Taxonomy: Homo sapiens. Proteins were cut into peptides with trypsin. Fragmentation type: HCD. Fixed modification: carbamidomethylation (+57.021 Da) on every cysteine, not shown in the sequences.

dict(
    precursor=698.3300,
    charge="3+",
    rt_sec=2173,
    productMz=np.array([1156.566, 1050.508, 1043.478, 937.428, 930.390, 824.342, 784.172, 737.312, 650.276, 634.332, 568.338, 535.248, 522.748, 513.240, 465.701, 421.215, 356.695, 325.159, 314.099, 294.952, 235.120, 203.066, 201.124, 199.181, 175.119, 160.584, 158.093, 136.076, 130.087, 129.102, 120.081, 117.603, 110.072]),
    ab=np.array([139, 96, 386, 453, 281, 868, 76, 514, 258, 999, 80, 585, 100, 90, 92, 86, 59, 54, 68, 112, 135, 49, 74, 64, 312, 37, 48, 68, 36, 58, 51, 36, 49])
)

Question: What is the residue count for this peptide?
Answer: The peptide has 19 residues.

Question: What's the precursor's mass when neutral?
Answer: Multiplying (m/z − 1.00728) by 3 gives a neutral mass of 2091.968 Da.

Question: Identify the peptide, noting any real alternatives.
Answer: N[+0.9840]SEGRQEQLLLSSDSASDR
Conf.: 0.95
Also possible: none close

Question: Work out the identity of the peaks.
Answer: 175.12 y1 +R, 535.25 y5, 650.28 y6 +D, 737.31 y7 +S, 824.34 y8 +S, 937.43 y9 +L, 1050.51 y10 +L, 203.07 b2 +N[+0.9840]S, 930.39 b8, 465.70 b8^2, 1043.48 b9 +L, 1156.57 b10 +L, 158.09 y1-17, 314.10 b3-18, 513.24 b9-18^2, 201.12 int(LS)

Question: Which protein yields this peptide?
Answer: Rho guanine nucleotide exchange factor 16 (ARHGEF16, Q5VV41), residues 590 to 608.

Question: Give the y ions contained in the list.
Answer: y1, y5, y6, y7, y8, y9 and y10.

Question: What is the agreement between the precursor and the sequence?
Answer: The m/z should be 698.3296 in theory, so the error is +0.6 ppm.